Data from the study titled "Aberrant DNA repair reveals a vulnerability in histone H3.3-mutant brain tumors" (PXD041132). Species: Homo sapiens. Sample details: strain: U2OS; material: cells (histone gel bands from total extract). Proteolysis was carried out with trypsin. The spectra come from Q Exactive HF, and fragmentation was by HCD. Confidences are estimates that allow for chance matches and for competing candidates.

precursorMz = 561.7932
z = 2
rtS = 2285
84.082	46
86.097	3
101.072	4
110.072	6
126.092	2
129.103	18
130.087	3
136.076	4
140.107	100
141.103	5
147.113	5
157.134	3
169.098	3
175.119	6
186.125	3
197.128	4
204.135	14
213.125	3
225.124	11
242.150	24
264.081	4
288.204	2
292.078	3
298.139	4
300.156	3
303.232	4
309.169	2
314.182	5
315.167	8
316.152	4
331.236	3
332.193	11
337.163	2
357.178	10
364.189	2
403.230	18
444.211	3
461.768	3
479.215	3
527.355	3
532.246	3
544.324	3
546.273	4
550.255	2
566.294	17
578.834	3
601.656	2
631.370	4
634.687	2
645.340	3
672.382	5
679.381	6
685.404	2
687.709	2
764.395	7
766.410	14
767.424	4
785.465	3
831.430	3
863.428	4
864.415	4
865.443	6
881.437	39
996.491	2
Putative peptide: GK(+56.03)DSLYAQGK
Match probability: 0.90
Alternatives: none
Elemental formula: C49H79N13O17 | Monoisotopic mass: 1121.5717 Da | Precursor error: +0.1 ppm | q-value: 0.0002 | Protein match: Large ribosomal subunit protein eL42 (RPL36A, P83881) | Protein's organism: Homo sapiens | Stretches of unproven order: G1-K2
Fragment ions: 84.082 -> Imm-K-NH3 | 881.437 -> y8 | 242.150 -> b2 | 129.103 -> y1-H2O | 403.230 -> y4 | 566.294 -> y5 | 766.410 -> y7 | 204.135 -> y2 | 332.193 -> y3 | 225.124 -> b2-NH3 | 357.178 -> b3 | 315.167 -> y3-NH3 | 679.381 -> y6 | 147.113 -> y1 | 314.182 -> y3-H2O | 863.428 -> y8-H2O | 101.072 -> Imm-Q | 316.152 -> internal DSL | 864.415 -> y8-NH3 | 298.139 -> internal DSL-H2O | 136.076 -> Imm-Y | 130.087 -> y1-NH3 | 186.125 -> y2-H2O | 86.097 -> Imm-L/I | 479.215 -> internal DSLY | 444.211 -> b4 | 364.189 -> internal SLY